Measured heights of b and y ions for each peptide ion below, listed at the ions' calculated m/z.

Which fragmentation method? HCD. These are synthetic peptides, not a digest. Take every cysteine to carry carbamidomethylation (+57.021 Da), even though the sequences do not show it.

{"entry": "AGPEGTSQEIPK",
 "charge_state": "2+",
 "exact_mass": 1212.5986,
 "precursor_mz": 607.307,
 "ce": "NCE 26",
 "mz_array": [129.07, 147.11, 226.12, 244.17, 355.16, 357.25, 412.18, 430.23, 486.29, 494.75, 513.23, 543.28, 571.79, 600.26, 614.35, 701.38, 728.32, 802.43, 857.36, 859.45, 970.45, 988.49, 1067.50, 1085.55, 1142.57],
 "intensity_array": [9, 14, 26, 394, 72, 37, 22, 1, 17, 1, 20, 999, 153, 7, 20, 69, 6, 61, 26, 205, 105, 42, 3, 13, 2],
 "label": ["b2", "y1", "b3", "y2", "b4", "y3", "b5", "y8^2", "y4", "y9^2", "b6", "y10^2", "y11^2", "b7", "y5", "y6", "b8", "y7", "b9", "y8", "b10", "y9", "b11", "y10", "y11"]}

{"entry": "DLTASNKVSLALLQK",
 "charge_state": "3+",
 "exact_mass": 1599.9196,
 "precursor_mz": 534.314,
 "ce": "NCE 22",
 "mz_array": [138.09, 147.11, 229.12, 251.17, 275.17, 286.69, 330.17, 343.23, 365.69, 386.75, 388.26, 415.22, 436.28, 458.74, 488.24, 500.33, 501.34, 515.28, 550.80, 557.35, 572.38, 600.87, 602.28, 607.34, 636.39, 663.89, 685.46, 686.91, 727.91, 730.37, 772.49, 829.44, 871.56, 916.47, 1029.56, 1100.59, 1213.68],
 "intensity_array": [1, 18, 278, 2, 14, 12, 88, 23, 28, 29, 43, 22, 5, 35, 7, 4, 66, 20, 29, 25, 129, 178, 5, 12, 330, 4, 51, 999, 3, 46, 117, 25, 13, 22, 5, 6, 2],
 "label": ["y2^2", "y1", "b2", "y4^2", "y2", "y5^2", "b3", "y6^2", "b7^2", "y7^2", "y3", "b8^2", "y8^2", "b9^2", "b5", "y9^2", "y4", "b10^2", "b11^2", "y10^2", "y5", "y11^2", "b6", "b12^2", "y12^2", "b13^2", "y6", "y13^2", "b14^2", "b7", "y7", "b8", "y8", "b9", "b10", "b11", "b12"]}

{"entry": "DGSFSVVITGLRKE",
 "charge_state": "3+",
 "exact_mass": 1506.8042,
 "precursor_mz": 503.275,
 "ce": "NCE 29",
 "mz_array": [148.06, 173.06, 260.09, 276.16, 352.21, 408.75, 458.28, 507.82, 551.33, 602.36, 624.87, 668.39, 696.90, 703.41, 816.49, 915.56],
 "intensity_array": [486, 267, 174, 71, 120, 167, 402, 286, 999, 272, 590, 517, 295, 566, 278, 114],
 "label": ["y1", "b2", "b3", "y2", "y6^2", "y7^2", "y8^2", "y9^2", "y10^2", "y5", "y11^2", "y12^2", "y13^2", "y6", "y7", "y8"]}

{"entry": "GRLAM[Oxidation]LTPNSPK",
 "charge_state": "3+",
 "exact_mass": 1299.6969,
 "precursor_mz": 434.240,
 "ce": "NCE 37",
 "mz_array": [147.11, 199.63, 214.13, 244.17, 271.65, 273.15, 327.21, 331.20, 380.21, 398.25, 445.24, 542.29, 544.29, 545.29, 643.34, 658.37, 756.43, 759.42],
 "intensity_array": [216, 23, 122, 555, 99, 129, 127, 433, 69, 741, 182, 999, 34, 624, 72, 133, 17, 11],
 "label": ["y1", "b4^2", "b2", "y2", "y5^2", "b5^2", "b3", "y3", "b7^2", "b4", "y4", "y5", "y10^2", "b5", "y6", "b6", "y7", "b7"]}

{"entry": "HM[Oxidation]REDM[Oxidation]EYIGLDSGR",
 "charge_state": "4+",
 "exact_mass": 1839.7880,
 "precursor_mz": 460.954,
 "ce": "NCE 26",
 "mz_array": [175.12, 217.60, 232.14, 319.17, 359.20, 416.66, 434.20, 481.18, 547.28, 562.71, 604.30, 619.25, 647.76, 717.39, 961.35, 1124.41],
 "intensity_array": [101, 34, 92, 431, 23, 77, 999, 826, 159, 956, 629, 94, 595, 32, 26, 27],
 "label": ["y1", "y4^2", "y2", "y3", "y7^2", "b6^2", "y4", "b7^2", "y5", "b8^2", "y6", "b9^2", "b10^2", "y7", "b7", "b8"]}

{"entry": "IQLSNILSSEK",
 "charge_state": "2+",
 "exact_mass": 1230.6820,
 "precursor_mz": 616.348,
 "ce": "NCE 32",
 "mz_array": [147.11, 242.15, 276.16, 355.23, 363.19, 450.22, 559.81, 563.30, 669.39, 676.39, 790.43, 877.46, 990.55, 1118.61],
 "intensity_array": [63, 682, 23, 52, 90, 224, 15, 230, 15, 76, 116, 460, 999, 83],
 "label": ["y1", "b2", "y2", "b3", "y3", "y4", "y10^2", "y5", "b6", "y6", "y7", "y8", "y9", "y10"]}

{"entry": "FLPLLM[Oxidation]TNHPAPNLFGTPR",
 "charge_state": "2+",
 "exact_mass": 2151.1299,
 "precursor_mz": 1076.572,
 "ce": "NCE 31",
 "mz_array": [175.12, 261.16, 358.21, 471.30, 577.31, 584.38, 784.89, 841.43, 901.49, 946.50, 946.51, 1003.04, 1069.58, 1083.57, 1206.64, 1320.68, 1421.73, 1568.76],
 "intensity_array": [29, 107, 110, 51, 43, 52, 56, 112, 247, 803, 803, 40, 999, 99, 238, 103, 112, 54],
 "label": ["y1", "b2", "b3", "b4", "y5", "b5", "y14^2", "y15^2", "y8", "y17^2", "b8", "y18^2", "y10", "b9", "y11", "y12", "y13", "y14"]}

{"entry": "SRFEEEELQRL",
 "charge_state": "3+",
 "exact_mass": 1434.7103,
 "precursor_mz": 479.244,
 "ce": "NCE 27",
 "mz_array": [132.10, 208.63, 244.14, 260.63, 265.18, 288.20, 325.15, 389.67, 391.21, 416.26, 454.19, 520.25, 529.35, 649.29, 652.82, 658.39, 778.34, 787.43, 907.38, 916.47, 1020.46],
 "intensity_array": [74, 32, 140, 27, 135, 268, 54, 43, 117, 999, 50, 491, 944, 716, 66, 656, 567, 164, 598, 21, 48],
 "label": ["y1", "y3^2", "b2", "b4^2", "y4^2", "y2", "b5^2", "b6^2", "b3", "y3", "b7^2", "b4", "y4", "b5", "b10^2", "y5", "b6", "y6", "b7", "y7", "b8"]}

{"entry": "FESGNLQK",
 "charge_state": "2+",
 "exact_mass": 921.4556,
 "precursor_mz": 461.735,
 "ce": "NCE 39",
 "mz_array": [147.11, 275.17, 277.12, 388.26, 559.32, 646.35, 775.39],
 "intensity_array": [999, 360, 350, 196, 154, 676, 284],
 "label": ["y1", "y2", "b2", "y3", "y5", "y6", "y7"]}

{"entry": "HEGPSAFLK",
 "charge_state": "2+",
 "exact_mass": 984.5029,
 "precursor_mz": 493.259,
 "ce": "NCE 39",
 "mz_array": [147.11, 260.20, 267.11, 324.13, 407.27, 478.30, 508.22, 565.33, 579.25, 719.41, 726.32, 839.40, 848.45],
 "intensity_array": [962, 411, 974, 146, 259, 87, 134, 30, 999, 272, 499, 15, 125],
 "label": ["y1", "y2", "b2", "b3", "y3", "y4", "b5", "y5", "b6", "y7", "b7", "b8", "y8"]}